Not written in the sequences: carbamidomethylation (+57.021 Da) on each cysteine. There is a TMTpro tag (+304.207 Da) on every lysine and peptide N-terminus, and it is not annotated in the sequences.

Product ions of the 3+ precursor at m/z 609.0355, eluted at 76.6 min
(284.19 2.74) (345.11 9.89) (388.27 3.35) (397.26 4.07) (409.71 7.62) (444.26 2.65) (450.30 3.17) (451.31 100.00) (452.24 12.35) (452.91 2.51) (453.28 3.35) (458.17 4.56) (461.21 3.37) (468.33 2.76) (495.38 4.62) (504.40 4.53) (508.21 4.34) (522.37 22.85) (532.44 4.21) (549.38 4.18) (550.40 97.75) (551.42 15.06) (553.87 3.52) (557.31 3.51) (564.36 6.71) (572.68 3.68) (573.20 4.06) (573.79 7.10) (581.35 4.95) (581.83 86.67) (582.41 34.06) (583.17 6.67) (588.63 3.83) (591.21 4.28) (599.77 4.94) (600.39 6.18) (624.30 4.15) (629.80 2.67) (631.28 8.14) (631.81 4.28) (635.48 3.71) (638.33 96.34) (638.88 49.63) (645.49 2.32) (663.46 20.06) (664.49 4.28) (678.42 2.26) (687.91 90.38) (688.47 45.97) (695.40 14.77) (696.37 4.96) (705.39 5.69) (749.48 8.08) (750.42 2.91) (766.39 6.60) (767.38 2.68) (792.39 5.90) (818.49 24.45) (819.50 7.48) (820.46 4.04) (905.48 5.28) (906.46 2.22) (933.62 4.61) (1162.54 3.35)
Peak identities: 451.31 = y1 +K, 550.40 = y2 +V, 663.46 = y3 +I, 504.40 = y6++ +SQE, 705.39 = b4, 818.49 = b5 +I, 409.71 = b5++, 905.48 = b6 +S, 1162.54 = b8 +QE, 581.83 = b8++, 638.33 = b9++ +I, 687.91 = b10++ +V, 645.49 = y3-H2O, 695.40 = y10-H2O++, 452.24 = y1 isotope, 551.42 = y2 isotope, 664.49 = y3 isotope, 819.50 = b5 isotope, 906.46 = b6 isotope
Likeliest peptide: IDTAISQEIVK (confidence 99%)
PTMs: only the fixed ones
Chemical formula: C69[13C]14H143N15[15N]4O25
Calculated monoisotopic mass: 1824.0854 Da
Precursor error: -0.4 ppm
Matched intensity: 64%
Cleavages seen: 6 of 10
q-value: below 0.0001
Residues the ladder does not order: I1-A4, Q7-E8

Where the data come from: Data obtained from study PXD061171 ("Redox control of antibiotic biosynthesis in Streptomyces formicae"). The sample was prepared from Streptomyces formicae. Experimental condition: material: whole-cell biomass; medium: SFM agar; time: 5 days growth. Digestion enzyme: trypsin. Acquisition details: instrument Orbitrap Eclipse, fragmentation CID. Expect fragment mass errors of up to 0.5 m/z.